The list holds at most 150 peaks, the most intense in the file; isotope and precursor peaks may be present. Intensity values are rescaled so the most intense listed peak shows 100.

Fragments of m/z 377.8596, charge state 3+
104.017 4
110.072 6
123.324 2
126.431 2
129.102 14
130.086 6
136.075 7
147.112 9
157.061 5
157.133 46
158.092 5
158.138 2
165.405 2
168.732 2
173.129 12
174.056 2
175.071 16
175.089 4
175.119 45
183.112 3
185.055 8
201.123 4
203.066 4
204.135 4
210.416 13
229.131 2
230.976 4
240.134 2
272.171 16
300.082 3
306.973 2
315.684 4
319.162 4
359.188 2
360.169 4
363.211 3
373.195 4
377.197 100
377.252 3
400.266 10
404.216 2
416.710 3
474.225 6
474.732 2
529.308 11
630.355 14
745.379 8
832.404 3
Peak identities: y1 (175.119) | y2 (272.171) | y3 (400.266) | y4 (529.308) | y5 (630.355) | y5^2 (315.684) | y6 (745.379) | y6^2 (373.195) | y7 (832.404) | y7^2 (416.710) | y8^2 (474.225) | y1-NH3 (158.092) | a2 (157.133) | DS-CO internal (175.071) | DS-H2O internal (185.055) | DS internal (203.066) | a2 13C (158.138)
What it could be:
1. ALDSDTEKPR | very high, 99%
Mods: none; Formula: C46H78N14O19; Theoretical neutral mass: 1130.5568 Da; Cleavages seen: 8 of 9; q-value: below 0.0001; Protein: Putative sigma L-dependent transcriptional regulator YplP (yplP, P54156); Protein positions: 119-128; Protein's organism: Bacillus subtilis; Observed mass: 1130.557 Da; Residues whose order the peaks leave open: A1-L2

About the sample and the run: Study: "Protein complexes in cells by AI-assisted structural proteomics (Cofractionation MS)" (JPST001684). Sample origin: Bacillus subtilis subsp. subtilis str. 168. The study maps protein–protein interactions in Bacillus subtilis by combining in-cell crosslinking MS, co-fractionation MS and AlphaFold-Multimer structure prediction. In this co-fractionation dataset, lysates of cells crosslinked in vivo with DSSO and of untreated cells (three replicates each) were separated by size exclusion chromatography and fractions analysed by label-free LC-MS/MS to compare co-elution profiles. Conditions of this sample: strain: 168. The proteins underwent trypsin digestion. The data come from Q Exactive.